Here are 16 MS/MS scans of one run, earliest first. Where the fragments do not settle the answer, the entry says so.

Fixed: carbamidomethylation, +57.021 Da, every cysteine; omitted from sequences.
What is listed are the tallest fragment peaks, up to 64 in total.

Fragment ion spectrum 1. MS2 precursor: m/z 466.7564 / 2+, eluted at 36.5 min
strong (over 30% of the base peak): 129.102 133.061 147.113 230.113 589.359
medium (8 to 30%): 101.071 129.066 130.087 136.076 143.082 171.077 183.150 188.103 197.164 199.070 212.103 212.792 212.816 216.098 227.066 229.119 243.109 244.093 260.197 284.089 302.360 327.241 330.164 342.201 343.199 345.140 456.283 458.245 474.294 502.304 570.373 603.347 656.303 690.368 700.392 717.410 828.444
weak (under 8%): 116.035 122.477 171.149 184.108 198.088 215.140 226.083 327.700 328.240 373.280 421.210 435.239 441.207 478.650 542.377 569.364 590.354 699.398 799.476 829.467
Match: NTQSELIK, probability 0.85
Chemical formula: C39H69N11O15 | Mass error: +0.8 ppm | From protein: Target of rapamycin complex 1 subunit KOG1 (KOG1, P38873) | Position in protein: 626-633 | Measured neutral mass: 931.498 Da
Peak labels:
- 101.071: Imm-Q
- 129.102: y1-H2O
- 130.087: y1-NH3
- 147.113: y1
- 188.103: a2
- 198.088: b2-H2O
- 199.070: b2-NH3
- 216.098: b2
- 260.197: y2
- 330.164: SEL internal
- 345.140: QSE internal
- 373.280: y3
- 458.245: p-NH3++
- 589.359: y5
- 699.398: y6-H2O
- 700.392: y6-NH3
- 717.410: y6

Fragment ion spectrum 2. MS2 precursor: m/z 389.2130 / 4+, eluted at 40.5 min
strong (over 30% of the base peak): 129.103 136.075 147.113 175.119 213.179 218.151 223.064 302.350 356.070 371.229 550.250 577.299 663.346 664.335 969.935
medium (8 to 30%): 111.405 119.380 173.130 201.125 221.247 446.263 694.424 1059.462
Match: no reliable match
Measured neutral mass: 1552.823 Da

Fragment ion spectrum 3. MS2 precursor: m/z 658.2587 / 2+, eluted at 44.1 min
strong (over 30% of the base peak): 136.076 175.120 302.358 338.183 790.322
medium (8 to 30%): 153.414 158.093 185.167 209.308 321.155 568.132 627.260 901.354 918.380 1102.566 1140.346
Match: YSM[Oxidation]QYEYCR, probability 0.90
Chemical formula: C56H78N14O19S2 | Mass error: +1.5 ppm | From protein: Glycerol-3-phosphate dehydrogenase, mitochondrial (GUT2, P32191) | Position in protein: 583-591 | Measured neutral mass: 1314.503 Da
Peak labels:
- 136.076: Imm-Y
- 158.093: y1-NH3
- 175.120: y1
- 627.260: y4
- 790.322: y5
- 901.354: y6-NH3
- 918.380: y6

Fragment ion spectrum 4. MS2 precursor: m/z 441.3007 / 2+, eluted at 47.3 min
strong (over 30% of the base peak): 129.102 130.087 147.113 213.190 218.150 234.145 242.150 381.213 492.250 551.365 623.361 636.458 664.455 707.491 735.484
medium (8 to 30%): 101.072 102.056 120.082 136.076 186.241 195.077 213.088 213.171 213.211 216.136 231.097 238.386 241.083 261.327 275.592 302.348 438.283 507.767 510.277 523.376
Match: RAPLLLAK, probability 0.75
Measured neutral mass: 880.587 Da
Peak labels:
- 129.102: y1-H2O
- 130.087: y1-NH3
- 147.113: y1
- 218.150: y2
- 438.283: b4
- 523.376: a5
- 551.365: b5
- 636.458: a6
- 664.455: b6
- 707.491: a7
- 735.484: b7

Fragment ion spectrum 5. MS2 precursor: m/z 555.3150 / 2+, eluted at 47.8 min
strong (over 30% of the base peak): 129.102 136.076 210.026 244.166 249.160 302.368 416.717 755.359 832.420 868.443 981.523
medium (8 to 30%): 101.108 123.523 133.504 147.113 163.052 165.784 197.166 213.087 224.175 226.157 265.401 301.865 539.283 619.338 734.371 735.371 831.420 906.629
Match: unidentified
Measured neutral mass: 1108.615 Da

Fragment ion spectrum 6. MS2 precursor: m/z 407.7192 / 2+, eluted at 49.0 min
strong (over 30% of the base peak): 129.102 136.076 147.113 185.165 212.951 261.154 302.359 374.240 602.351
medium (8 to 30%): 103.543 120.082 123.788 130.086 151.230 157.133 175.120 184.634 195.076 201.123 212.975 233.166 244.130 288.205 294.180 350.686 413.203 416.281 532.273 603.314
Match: [Gln->pyro-Glu]-QTDIINK, probability 0.90
Chemical formula: C35H59N9O13 | Mass error: +0.8 ppm | From protein: Small ribosomal subunit protein mS26 (PET123, P17558) | Position in protein: 29-35 | Measured neutral mass: 813.424 Da
Peak labels:
- 129.102: y1-H2O
- 130.086: y1-NH3
- 147.113: y1
- 195.076: b2-H2O
- 244.130: y2-NH3
- 261.154: y2
- 374.240: y3
- 602.351: y5

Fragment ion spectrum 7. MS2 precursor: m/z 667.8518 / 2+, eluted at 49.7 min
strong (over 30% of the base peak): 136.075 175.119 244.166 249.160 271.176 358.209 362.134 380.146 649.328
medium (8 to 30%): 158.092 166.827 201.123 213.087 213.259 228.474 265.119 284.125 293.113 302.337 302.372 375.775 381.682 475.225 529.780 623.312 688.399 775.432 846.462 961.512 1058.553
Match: unassigned
Measured neutral mass: 1333.689 Da

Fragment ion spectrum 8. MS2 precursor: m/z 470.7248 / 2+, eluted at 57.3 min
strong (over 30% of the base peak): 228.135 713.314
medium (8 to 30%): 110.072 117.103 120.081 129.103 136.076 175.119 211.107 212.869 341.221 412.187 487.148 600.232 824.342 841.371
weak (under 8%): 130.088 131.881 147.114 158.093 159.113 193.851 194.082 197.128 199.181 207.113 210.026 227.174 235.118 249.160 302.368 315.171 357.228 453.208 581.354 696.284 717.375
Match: no confident match
Measured neutral mass: 939.435 Da

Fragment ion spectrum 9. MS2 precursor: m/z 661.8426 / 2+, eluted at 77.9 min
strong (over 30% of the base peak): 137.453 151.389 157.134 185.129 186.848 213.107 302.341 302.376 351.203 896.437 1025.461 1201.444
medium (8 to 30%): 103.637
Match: ALLENCASIGFK, probability 0.90
Chemical formula: C58H95N15O18S | Mass error: +0.5 ppm | From protein: Protein MSS2, mitochondrial (MSS2, P40990) | Position in protein: 249-260 | Measured neutral mass: 1321.671 Da
Peak labels:
- 157.134: a2
- 185.129: b2
- 351.203: y3
- 896.437: y8
- 1025.461: y9

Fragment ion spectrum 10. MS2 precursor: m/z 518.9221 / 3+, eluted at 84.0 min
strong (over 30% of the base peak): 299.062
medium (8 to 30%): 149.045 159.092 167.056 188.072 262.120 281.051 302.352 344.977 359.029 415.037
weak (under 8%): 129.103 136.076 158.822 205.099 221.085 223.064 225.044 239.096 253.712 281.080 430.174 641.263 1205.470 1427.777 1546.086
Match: no reliable match
Measured neutral mass: 1553.744 Da

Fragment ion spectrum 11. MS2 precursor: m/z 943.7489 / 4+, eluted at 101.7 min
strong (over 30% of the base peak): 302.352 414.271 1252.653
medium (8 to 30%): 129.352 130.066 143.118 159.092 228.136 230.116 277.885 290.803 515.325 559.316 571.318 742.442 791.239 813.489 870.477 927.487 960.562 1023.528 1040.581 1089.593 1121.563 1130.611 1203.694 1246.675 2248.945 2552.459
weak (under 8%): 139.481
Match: no reliable match
Measured neutral mass: 3770.966 Da

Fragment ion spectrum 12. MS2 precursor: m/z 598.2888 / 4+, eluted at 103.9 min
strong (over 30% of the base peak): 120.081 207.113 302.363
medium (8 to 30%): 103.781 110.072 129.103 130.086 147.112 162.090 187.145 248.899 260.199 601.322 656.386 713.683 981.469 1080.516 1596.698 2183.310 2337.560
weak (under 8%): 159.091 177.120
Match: SFQDEFKEWLVENHPDELK, probability 0.90
Chemical formula: C109H156N26O35 | Mass error: +1.4 ppm | From protein: Small ribosomal subunit protein bS1m (MRP51, Q02950) | Position in protein: 152-170 | Measured neutral mass: 2389.126 Da
Peak labels:
- 110.072: Imm-H
- 120.081: Imm-F
- 129.103: y1-H2O
- 130.086: y1-NH3
- 147.112: y1
- 159.091: Imm-W
- 207.113: a2
- 260.199: y2
- 601.322: y5
- 981.469: y8

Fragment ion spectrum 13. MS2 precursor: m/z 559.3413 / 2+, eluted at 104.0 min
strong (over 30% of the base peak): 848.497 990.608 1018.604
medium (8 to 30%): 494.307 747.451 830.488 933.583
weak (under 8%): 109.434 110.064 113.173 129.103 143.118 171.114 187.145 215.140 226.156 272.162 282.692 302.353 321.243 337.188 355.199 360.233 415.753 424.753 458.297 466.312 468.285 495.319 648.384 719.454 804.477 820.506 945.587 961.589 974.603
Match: no confident match
Measured neutral mass: 1116.668 Da

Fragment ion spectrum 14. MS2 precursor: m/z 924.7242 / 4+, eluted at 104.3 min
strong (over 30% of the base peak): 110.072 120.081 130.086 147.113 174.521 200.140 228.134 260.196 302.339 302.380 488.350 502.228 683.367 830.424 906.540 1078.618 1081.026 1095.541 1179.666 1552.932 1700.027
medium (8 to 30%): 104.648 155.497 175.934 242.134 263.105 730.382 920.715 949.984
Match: no reliable match
Measured neutral mass: 3694.868 Da

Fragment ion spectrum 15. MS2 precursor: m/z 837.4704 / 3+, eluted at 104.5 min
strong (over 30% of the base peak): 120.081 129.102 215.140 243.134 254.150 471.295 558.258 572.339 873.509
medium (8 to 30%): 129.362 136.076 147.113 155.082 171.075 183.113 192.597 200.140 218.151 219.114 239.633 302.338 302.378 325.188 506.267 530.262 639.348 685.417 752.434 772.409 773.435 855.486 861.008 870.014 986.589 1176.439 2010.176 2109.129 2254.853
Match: unidentified
Measured neutral mass: 2509.389 Da

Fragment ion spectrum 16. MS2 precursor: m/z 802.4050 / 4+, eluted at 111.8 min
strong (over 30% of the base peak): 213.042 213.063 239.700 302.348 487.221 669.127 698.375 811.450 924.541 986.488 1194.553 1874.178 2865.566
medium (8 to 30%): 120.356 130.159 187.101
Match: LAADDIVIIIACGGSSNTIKDLEEALDSM[Oxidation]R, probability 0.60
Measured neutral mass: 3205.591 Da
Peak labels:
- 698.375: b7
- 811.450: b8
- 924.541: b9
- 1194.553: y10

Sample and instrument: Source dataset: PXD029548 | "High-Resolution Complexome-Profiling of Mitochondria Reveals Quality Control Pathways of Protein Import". Taxonomy: Saccharomyces cerevisiae. Sample details: material: isolated mitochondria; extract: digitonin-solubilised protein complexes, blue native gel slice; fraction: gel slice 113. Proteins were subjected to digestion with trypsin. Instrument = Orbitrap Exploris 480.